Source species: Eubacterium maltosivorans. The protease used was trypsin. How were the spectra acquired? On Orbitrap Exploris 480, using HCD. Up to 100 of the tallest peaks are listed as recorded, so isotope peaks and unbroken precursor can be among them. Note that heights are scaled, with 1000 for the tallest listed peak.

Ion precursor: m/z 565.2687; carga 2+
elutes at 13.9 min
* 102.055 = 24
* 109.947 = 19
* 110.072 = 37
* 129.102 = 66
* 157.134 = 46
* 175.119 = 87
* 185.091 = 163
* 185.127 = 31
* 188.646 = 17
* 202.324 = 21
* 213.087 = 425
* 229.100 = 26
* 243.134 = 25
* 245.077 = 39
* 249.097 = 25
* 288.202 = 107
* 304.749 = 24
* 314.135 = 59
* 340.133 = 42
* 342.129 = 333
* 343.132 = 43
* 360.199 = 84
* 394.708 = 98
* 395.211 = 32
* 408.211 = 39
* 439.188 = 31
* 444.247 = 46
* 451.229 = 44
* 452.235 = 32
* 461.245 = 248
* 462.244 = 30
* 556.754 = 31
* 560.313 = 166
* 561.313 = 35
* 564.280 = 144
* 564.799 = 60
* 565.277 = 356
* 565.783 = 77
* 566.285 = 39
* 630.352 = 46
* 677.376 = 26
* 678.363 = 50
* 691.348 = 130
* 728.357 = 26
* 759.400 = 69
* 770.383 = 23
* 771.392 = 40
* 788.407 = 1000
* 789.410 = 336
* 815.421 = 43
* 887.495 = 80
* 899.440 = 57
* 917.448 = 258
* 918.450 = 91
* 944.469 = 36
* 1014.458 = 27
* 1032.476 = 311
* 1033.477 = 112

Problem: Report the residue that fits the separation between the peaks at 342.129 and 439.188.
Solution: The gap equals 97.059 and corresponds to proline (P), which has a residue mass of 97.053.

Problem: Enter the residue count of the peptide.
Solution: Residue count: 10.

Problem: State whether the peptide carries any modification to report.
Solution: No, there is none to report.

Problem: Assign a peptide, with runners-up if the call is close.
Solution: PDEPMVTGQR
How sure: 99%

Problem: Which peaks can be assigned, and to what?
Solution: 788.407 -> y_7+; 213.087 -> b_2+; 789.410 -> y_7+ M+1; 342.129 -> b_3+; 1032.476 -> y_9+; 917.448 -> y_8+; 461.245 -> y_4+; 560.313 -> y_5+; 185.091 -> a_2+; 691.348 -> y_6+; 1033.477 -> y_9+ M+1; 394.708 -> y_7++; 918.450 -> y_8+ M+1; 175.119 -> y_1+; 360.199 -> y_3+; 314.135 -> a_3+; 899.440 -> y_8-H2O+; 343.132 -> b_3+ M+1; 245.077 -> internal DE; 561.313 -> y_5+ M+1; 395.211 -> y_7++ M+1; 439.188 -> b_4+; 556.754 -> p-NH3++; 1014.458 -> y_9-H2O+; 229.100 -> internal PM; 102.055 -> imm E

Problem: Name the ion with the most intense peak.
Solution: m/z 788.407 corresponds to y_7+, i.e. the last 7 residues (PMVTGQR), charge 1+.

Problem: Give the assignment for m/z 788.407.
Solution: Assignment for m/z 788.407: y_7+, i.e. the last 7 residues (PMVTGQR), charge 1+.